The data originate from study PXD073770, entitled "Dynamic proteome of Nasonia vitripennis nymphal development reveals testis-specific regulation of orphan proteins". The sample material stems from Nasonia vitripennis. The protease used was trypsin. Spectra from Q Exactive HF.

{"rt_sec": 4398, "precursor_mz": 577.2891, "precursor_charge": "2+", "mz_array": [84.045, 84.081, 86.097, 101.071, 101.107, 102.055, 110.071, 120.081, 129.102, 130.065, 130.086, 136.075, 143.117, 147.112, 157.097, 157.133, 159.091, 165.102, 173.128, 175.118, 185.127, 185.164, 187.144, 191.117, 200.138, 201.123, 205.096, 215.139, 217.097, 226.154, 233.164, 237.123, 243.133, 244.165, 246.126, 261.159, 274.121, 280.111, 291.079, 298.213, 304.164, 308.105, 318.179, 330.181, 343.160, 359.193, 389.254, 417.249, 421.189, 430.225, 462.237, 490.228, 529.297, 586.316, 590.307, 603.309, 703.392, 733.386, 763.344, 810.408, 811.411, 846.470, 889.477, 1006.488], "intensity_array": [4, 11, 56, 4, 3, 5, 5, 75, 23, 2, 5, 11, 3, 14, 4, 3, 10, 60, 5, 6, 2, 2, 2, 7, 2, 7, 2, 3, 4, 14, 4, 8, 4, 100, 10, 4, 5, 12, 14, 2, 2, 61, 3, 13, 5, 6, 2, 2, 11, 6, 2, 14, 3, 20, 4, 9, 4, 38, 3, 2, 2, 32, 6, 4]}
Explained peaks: 147.112 (y1), 244.165 (y2), 359.193 (y3), 430.225 (y4), 529.297 (y5), 586.316 (y6), 733.386 (y7), 846.470 (y8), 308.105 (b2), 421.189 (b3), 129.102 (y1-18), 130.086 (y1-17), 226.154 (y2-18), 280.111 (a2), 157.097 (internal GV), 205.096 (internal FG), 233.164 (internal IF-28), 246.126 (internal C[Carbamidomethyl]I-28), 261.159 (internal IF), 274.121 (internal C[Carbamidomethyl]I), 304.164 (internal FGV), 318.179 (internal IFG), 343.160 (internal GVAD), 417.249 (internal IFGV), 84.081 (K-17 immonium), 86.097 (L/I immonium), 101.107 (K immonium), 120.081 (F immonium)
Rank 1: FC[Carbamidomethyl]IFGVADPK
Confidence in the match: 0.99
Modified residues: carbamidomethylation on C2
Formula: C54H80N12O14S
Theoretical neutral mass: 1152.5638 Da
Precursor mass error: -0.1 ppm
Explained intensity: 69%
Bond coverage: 8 of 9
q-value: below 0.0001
From protein: Enoyl reductase (ER) domain-containing protein (100120535, A0A7M7QYC9)
Protein positions: 254-263
Species: Nasonia vitripennis
Observed mass: 1152.564 Da
Residues whose order the peaks leave open: F1-C2